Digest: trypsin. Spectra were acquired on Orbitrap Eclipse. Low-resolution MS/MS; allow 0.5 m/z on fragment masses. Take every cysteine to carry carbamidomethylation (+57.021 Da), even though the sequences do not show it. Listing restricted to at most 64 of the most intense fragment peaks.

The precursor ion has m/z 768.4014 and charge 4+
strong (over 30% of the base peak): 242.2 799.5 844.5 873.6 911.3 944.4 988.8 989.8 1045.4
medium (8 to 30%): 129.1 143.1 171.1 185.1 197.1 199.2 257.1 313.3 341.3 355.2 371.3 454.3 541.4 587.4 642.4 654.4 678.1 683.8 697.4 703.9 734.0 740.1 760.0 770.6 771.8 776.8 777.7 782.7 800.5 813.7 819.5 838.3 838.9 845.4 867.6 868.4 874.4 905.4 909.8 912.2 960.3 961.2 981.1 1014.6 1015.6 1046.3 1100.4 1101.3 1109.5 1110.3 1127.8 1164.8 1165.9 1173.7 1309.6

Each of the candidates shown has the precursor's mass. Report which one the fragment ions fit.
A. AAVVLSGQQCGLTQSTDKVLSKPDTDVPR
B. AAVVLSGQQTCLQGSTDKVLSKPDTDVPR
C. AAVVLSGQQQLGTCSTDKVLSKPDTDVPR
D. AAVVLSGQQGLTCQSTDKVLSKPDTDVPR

C, that is, AAVVLSGQQQLGTCSTDKVLSKPDTDVPR. Matches (b and y ions) = 19 for A, 18 for B, 23 for C and 18 for D.

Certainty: 99%
Ion assignments: y3+ at 371.3, y5+ at 587.4, y7+ at 799.5, y9+ at 1014.6, y12++ at 678.1, y16++ at 909.8, y17++ at 960.3, y18++ at 988.8, y19++ at 1045.4, y20+++ at 740.1, y21+++ at 782.7, y23+++ at 844.5, y24+++ at 873.6, y25+++ at 911.3, b2+ at 143.1, b3+ at 242.2, b4+ at 341.3, b5+ at 454.3, b6+ at 541.4, a4+ at 313.3, y10+ or b22-H2O++ at 1127.8, y7+ isotope at 800.5, y9+ isotope at 1015.6